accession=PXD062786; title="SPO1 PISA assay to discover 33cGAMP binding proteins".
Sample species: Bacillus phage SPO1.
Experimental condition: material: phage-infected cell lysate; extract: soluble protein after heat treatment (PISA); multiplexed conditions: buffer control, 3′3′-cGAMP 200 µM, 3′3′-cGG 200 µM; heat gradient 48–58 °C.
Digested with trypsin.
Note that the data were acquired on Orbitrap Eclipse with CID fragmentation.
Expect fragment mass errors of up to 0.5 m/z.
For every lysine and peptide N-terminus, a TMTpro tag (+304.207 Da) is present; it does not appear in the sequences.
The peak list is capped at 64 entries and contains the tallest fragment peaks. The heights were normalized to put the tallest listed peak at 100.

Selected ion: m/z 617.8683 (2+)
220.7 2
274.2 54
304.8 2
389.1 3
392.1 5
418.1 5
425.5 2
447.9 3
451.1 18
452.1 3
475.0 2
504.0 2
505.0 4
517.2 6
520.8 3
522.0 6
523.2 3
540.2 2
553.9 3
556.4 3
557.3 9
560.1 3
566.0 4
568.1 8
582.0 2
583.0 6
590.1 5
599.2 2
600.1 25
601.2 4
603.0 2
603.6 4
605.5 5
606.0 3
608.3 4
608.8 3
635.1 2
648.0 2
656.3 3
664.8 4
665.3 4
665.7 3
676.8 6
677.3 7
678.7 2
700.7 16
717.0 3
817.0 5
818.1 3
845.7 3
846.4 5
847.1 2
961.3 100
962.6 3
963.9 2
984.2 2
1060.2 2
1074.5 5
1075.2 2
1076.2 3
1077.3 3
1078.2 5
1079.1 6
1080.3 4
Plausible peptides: {"ISLVEDVR": "highly likely, 95%"}
Modifications: only the fixed ones
Calculated monoisotopic mass: 1233.7253 Da
Error: -2.7 ppm
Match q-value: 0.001
From protein: ribonucleoside-diphosphate reductase (4, B6V2N0)
Position in protein: 57-64
Taxon: Bacillus phage
Neutral mass: 1233.722 Da
Residues the ladder does not order: S2-E5, V7-R8
Explained peaks: 961.3 is b6, 274.2 is y2, 600.1 is y5-NH3 or b3-H2O, 418.1 is b1, 846.4 is b5, 389.1 is y3, 599.2 is y5-H2O